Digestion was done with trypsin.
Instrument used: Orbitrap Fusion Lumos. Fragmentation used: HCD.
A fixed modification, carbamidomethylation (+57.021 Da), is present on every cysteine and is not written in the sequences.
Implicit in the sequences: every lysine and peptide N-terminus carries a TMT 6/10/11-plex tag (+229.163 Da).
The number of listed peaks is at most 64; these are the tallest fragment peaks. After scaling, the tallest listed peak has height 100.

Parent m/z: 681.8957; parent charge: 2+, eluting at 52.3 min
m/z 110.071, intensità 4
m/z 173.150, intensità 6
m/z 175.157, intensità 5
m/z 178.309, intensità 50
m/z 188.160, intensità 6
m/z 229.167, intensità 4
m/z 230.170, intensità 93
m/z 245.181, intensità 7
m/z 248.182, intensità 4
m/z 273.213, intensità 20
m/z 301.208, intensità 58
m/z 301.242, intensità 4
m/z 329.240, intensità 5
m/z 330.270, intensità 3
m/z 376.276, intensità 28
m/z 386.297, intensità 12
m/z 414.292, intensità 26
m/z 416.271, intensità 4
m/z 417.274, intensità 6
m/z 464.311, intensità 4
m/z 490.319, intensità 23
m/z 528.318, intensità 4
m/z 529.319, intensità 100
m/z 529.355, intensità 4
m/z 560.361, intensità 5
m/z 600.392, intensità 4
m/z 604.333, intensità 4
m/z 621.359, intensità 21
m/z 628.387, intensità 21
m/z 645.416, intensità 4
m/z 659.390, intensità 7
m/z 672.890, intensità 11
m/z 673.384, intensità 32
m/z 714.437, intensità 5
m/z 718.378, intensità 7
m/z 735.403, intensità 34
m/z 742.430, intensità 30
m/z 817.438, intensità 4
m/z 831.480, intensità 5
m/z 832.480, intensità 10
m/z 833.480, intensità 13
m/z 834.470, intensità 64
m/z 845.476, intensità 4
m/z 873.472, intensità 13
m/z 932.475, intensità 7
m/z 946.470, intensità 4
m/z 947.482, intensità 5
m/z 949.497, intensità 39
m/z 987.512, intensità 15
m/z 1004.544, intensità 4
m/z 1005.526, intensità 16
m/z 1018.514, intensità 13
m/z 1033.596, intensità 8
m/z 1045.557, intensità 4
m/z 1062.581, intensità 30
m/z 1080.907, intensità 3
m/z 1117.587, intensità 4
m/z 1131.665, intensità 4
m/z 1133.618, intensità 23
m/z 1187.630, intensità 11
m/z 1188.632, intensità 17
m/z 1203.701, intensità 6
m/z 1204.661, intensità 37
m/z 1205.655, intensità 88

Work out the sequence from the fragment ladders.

For precursor m/z 681.8957 and charge 2+: neutral mass 1361.777 Da.

In the y series, reading runs from the C-terminus and begins at water plus a proton (19.018):
y1 376.276: +357.258 = K(+229.16)
y2 490.319: +114.043 = N
y3 621.359: +131.040 = M
y4 735.403: +114.044 = N
y5 834.470: +99.067 = V
y6 949.497: +115.027 = D
y7 1062.581: +113.084 = L/I
Interval from the last y ion to the full peptide (MH+): 300.20 = A with the terminal +229.16

In the b series, reading runs from the N-terminus and begins at a proton (1.007):
b1 301.208: +300.201 = A with the terminal +229.16
b2 414.292: +113.084 = L/I
b3 529.319: +115.027 = D
b4 628.387: +99.068 = V
b5 742.430: +114.043 = N
b6 873.472: +131.042 = M
b7 987.512: +114.040 = N
From: last b ion; to: whole peptide (MH+ - H2O); difference: 357.26 = K(+229.16)

The match is AIDVNMNK (calculated mass 1361.774 Da). The steps do not tell L from I, so the letters chosen there are not shown by the ladders.

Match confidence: 0.99
Identified fragments:
mz,ion
529.319,b3
230.170,intact tag
834.470,y5
301.208,b1
949.497,y6
735.403,y4
673.384,prec-17^2
1062.581,y7
742.430,b5
376.276,y1
414.292,b2
490.319,y2
628.387,b4
621.359,y3
273.213,a1
987.512,b7
873.472,b6
386.297,a2
672.890,prec-18^2
932.475,y6-17
718.378,y4-17
714.437,a5
817.438,y5-17
845.476,a6
1045.557,y7-17
600.392,a4
604.333,y3-17